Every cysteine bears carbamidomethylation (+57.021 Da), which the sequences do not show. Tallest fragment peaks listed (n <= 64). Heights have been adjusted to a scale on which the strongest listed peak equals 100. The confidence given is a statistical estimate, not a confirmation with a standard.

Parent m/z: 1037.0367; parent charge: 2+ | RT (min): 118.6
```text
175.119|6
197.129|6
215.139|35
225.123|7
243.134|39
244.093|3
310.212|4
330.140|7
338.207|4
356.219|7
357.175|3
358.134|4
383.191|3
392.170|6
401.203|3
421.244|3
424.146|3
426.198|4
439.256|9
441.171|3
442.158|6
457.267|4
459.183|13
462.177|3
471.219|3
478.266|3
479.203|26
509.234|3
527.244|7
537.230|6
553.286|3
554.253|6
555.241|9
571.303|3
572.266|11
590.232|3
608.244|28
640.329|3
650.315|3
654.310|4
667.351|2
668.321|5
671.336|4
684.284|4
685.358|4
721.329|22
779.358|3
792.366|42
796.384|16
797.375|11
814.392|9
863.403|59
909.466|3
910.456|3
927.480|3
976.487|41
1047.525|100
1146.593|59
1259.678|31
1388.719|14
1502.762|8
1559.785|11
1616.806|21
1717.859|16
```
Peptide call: ELITGGNELVALAAIESGCR - 99%
PTMs: only the fixed ones; Molecular formula: C87H149N25O31S; Monoisotopic mass: 2072.0572 Da; Intensity explained: 85%; Bond coverage: 17 of 19; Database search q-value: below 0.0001; Protein: 2-oxoglutarate-acceptor oxidoreductase subunit (oorA, A0AAI8MNW6); Taxon: Helicobacter cinaedi; Neutral mass: 2072.059 Da; Stretches of unproven order: E1-L2, G18-C19
Explained peaks:
```text
175.119|6 [y1]
197.129|6 [?]
215.139|35 [a2]
225.123|7 [b2-H2O]
243.134|39 [b2]
244.093|3 [internal-NE]
310.212|4 [?]
330.140|7 [internal-TGGN]
338.207|4 [b3-H2O]
356.219|7 [b3]
357.175|3 [internal-NEL]
358.134|4 [internal-GGNE]
383.191|3 [?]
392.170|6 [y3]
401.203|3 [internal-AIES]
421.244|3 [?]
424.146|3 [?]
426.198|4 [?]
439.256|9 [b4-H2O]
441.171|3 [?]
442.158|6 [?]
457.267|4 [b4]
459.183|13 [?]
462.177|3 [y4-NH3]
471.219|3 [?]
478.266|3 [?]
479.203|26 [y4]
509.234|3 [?]
527.244|7 [?]
537.230|6 [?]
553.286|3 [?]
554.253|6 [?]
555.241|9 [?]
571.303|3 [b6]
572.266|11 [?]
590.232|3 [y5-H2O]
608.244|28 [y5]
640.329|3 [?]
650.315|3 [?]
654.310|4 [?]
667.351|2 [?]
668.321|5 [b7-NH3]
671.336|4 [?]
684.284|4 [?]
685.358|4 [b7]
721.329|22 [y6]
779.358|3 [?]
792.366|42 [y7]
796.384|16 [b8-H2O]
797.375|11 [b8-NH3]
814.392|9 [b8]
863.403|59 [y8]
909.466|3 [b9-H2O]
910.456|3 [b9-NH3]
927.480|3 [b9]
976.487|41 [y9]
1047.525|100 [y10]
1146.593|59 [y11]
1259.678|31 [y12]
1388.719|14 [y13]
1502.762|8 [y14]
1559.785|11 [y15]
1616.806|21 [y16]
1717.859|16 [y17]
```

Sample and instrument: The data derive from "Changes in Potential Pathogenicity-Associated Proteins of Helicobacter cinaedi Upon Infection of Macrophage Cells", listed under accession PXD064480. This sample is of Helicobacter cinaedi CCUG 18818 = ATCC BAA-847 origin. Sample details: strain: ATCC BAA-847. Protease for the digest: trypsin. Acquisition was done on Q Exactive HF.